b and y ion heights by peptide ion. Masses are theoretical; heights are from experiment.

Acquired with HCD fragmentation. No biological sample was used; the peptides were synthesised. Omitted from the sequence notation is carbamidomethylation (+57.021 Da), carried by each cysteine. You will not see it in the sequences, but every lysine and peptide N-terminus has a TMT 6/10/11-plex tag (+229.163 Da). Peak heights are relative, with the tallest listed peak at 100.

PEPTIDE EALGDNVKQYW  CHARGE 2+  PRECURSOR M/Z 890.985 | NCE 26
359.21 18 b1
430.25 18 b2
543.33 24 b3
600.36 6 b4
643.38 29 b8(2+)
707.41 65 b9(2+)
715.38 59 b5
788.94 100 b10(2+)
829.43 12 b6
853.48 24 y4
928.49 12 b7
952.55 6 y5
1066.59 53 y6
1181.62 12 y7
1238.64 35 y8
1351.72 18 y9
1422.76 24 y10

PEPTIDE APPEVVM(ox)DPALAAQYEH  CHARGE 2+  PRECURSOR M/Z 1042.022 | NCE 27
156.08 100 y1
285.12 30 y2
301.21 90 b1
448.18 40 y3
576.24 20 y4
624.36 10 b4
647.28 30 y5
718.32 30 y6
723.42 20 b5
822.49 30 b6
831.40 10 y7
891.92 100 y16(2+)
999.49 90 y9
1084.55 90 b8
1252.64 10 b10
1365.73 20 b11
1436.77 10 b12
1507.80 20 b13
1635.86 10 b14
1782.84 10 y16

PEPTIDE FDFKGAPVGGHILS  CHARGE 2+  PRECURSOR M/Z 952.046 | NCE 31
110.07 2 H immonium
377.24 2 b1
469.28 3 y4
492.27 11 b2
526.30 1 y5
583.32 3 y6
639.33 1 b3
660.89 5 b8(2+)
689.40 4 b9(2+)
706.42 1 y12(2+)
717.91 10 b10(2+)
763.93 1 y13(2+)
779.44 7 y8
786.44 100 b11(2+)
842.98 59 b12(2+)
899.52 39 b13(2+)
907.50 2 y10
996.59 3 b4
1053.61 2 b5
1124.65 8 b6
1320.77 3 b8
1411.83 2 y12
1434.81 2 b10

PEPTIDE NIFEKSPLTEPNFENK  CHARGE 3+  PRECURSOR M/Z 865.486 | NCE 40
344.21 75 b1
376.28 100 y1
457.30 46 b2
490.32 60 y2
545.84 28 b5(2+)
589.35 51 b6(2+)
604.37 30 b3
619.36 33 y3
637.88 10 b7(2+)
694.42 27 b8(2+)
733.41 48 b4
744.94 16 b9(2+)
766.43 31 y4
809.47 20 b10(2+)
880.47 21 y5
915.01 6 b12(2+)
931.52 15 y12(2+)
977.53 96 y6
1069.58 4 y14(2+)
1090.67 20 b5
1106.57 11 y7
1177.70 12 b6
1207.62 11 y8
1387.83 7 b8
1417.75 11 y10
1488.88 4 b9

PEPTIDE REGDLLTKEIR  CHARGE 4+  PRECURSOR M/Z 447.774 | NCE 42
175.12 49 y1
193.64 5 b1(2+)
286.67 4 b3(2+)
288.20 47 y2
344.18 100 b4(2+)
400.73 16 b5(2+)
417.25 6 y3
438.28 18 y5(2+)
457.27 7 b6(2+)
457.95 4 b8(3+)
494.82 11 y6(2+)
500.96 4 b9(3+)
507.79 6 b7(2+)
551.36 10 y7(2+)
637.39 4 y9(2+)
687.36 22 b4
800.45 6 b5

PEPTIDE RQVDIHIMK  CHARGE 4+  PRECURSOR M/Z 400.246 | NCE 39
193.64 1 b1(2+)
257.67 2 b2(2+)
307.20 1 b3(2+)
364.72 100 b4(2+)
376.28 21 y1
379.23 2 y4(2+)
386.27 2 b1
421.26 10 b5(2+)
489.79 10 b6(2+)
507.32 28 y2
620.40 5 y3
728.43 11 b4
841.51 3 b5

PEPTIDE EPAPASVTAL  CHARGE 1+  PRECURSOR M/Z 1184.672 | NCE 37
203.14 1 y2
304.19 2 y3
359.21 100 b1
456.27 41 b2
527.30 54 b3
624.36 5 b4
658.38 5 y7
695.39 14 b5
782.42 20 b6
826.47 2 y9
881.49 7 b7
982.54 4 b8
1053.58 2 b9

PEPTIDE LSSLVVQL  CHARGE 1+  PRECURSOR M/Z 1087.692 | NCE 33
260.16 2 y2
343.25 20 b1
359.23 2 y3
430.29 13 b2
517.32 33 b3
630.40 79 b4
729.47 100 b5
828.54 53 b6
956.60 22 b7

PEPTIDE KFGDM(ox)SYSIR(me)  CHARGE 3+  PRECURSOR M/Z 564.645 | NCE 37
189.13 78 y1
294.22 18 b1(2+)
302.22 5 y2
367.75 9 b2(2+)
389.25 6 y3
396.26 7 b3(2+)
453.78 100 b4(2+)
527.29 7 b5(2+)
552.31 21 y4
570.81 9 b6(2+)
639.35 16 y5
652.34 5 b7(2+)
695.86 9 b8(2+)
786.38 3 y6
906.54 1 b4